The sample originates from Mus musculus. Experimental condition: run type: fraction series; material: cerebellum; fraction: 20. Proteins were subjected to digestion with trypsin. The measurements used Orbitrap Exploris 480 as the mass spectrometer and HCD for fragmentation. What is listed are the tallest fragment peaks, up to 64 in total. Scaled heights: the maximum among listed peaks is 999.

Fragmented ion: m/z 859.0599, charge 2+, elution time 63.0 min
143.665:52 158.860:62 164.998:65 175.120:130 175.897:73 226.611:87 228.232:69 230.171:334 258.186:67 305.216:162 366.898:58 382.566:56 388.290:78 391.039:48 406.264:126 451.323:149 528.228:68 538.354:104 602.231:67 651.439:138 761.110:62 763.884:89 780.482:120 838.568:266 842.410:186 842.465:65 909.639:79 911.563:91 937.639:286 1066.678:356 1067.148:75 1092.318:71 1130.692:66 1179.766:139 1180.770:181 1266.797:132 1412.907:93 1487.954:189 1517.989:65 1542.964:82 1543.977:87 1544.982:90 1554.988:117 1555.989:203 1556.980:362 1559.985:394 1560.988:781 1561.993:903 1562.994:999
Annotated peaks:
305.216 → cleaved tag
406.264 → b1
451.323 → y1
538.354 → y2
651.439 → y3
780.482 → y4
838.568 → b2
909.639 → a3
937.639 → b3
1066.678 → b4
1179.766 → b5
1180.770 → b5 iso1
1266.797 → b6
Peptide call: (+304.21)-TK(+304.21)VEISK(+304.21)
How sure: 0.99
Molecular formula: C59[13C]21H140N12[15N]6O21; Calculated mass: 1716.0967 Da; Intensity explained: 26%; Cleavages seen: 6 of 6; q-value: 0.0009; From protein: Bifunctional glutamate/proline--tRNA ligase (Eprs1, Q8CGC7); Organism: Mus musculus; Residues whose order the peaks leave open: none